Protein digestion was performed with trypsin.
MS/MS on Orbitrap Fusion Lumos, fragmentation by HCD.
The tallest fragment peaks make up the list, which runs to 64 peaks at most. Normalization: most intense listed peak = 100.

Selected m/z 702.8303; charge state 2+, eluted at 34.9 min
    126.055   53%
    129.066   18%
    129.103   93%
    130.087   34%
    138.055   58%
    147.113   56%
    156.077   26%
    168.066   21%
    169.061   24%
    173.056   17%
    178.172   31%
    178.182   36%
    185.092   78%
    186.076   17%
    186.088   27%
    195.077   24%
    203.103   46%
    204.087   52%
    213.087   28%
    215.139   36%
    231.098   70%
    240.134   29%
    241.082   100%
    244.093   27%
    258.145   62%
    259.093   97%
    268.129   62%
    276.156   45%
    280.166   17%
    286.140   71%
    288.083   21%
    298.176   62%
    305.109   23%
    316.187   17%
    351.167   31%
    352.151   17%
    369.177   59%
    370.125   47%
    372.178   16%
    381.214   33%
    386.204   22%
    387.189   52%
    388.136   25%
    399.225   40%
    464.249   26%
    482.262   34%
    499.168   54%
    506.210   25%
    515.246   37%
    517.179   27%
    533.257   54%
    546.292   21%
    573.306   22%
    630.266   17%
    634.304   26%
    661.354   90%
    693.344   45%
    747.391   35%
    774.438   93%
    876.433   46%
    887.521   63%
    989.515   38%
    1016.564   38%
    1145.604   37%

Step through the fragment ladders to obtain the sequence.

Precursor at m/z 702.8303 and 2+, hence neutral mass 1403.646 Da.

The y ions, taken from the C-terminus, build up from water plus a proton (19.018):
y1 147.113: +128.095 = K
y2 276.156: +129.043 = E
y4 506.210: +230.054 = perhaps D + D
y5 634.304: +128.094 = K
y6 747.391: +113.087 = L/I
y7 876.433: +129.042 = E
y8 989.515: +113.082 = L/I
From the final y ion to the whole peptide (MH+): 415.14 = an unassigned stretch

The b series is read from the N-terminus and starts from a proton (1.007):
b2 173.056: +172.049 = a gap (could be D + G, in either order)
b3 288.083: +115.027 = D

b 288.083 plus y 989.515 differs from the neutral mass plus two protons by 128.06 = Q

The steps fix [172.049]DQLELK[230.054]EK, where a mass stands for residues that they leave open. L = Leu or Ile.

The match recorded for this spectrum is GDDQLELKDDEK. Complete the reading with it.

The gap of 172.049 is GD, calculated 172.048.
The gap of 230.054 is DD, calculated 230.054.
Whole peptide: calculated 1403.642 Da, measured 1403.646.

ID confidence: confident, 99%
Marked peaks:
- 129.10: y1-H2O
- 130.09: y1-NH3
- 147.11: y1
- 173.06: b2
- 258.15: y2-H2O
- 276.16: y2
- 288.08: b3
- 506.21: y4
- 634.30: y5
- 747.39: y6
- 876.43: y7
- 989.52: y8
Likely co-fragmented peptide: EEEELLKEQEK (2+), giving b2 259.09, b3 388.14, b4 517.18, y4 533.26, b5 630.27, y5 661.35, y6 774.44, y7 887.52, y8 1016.56, y9 1145.60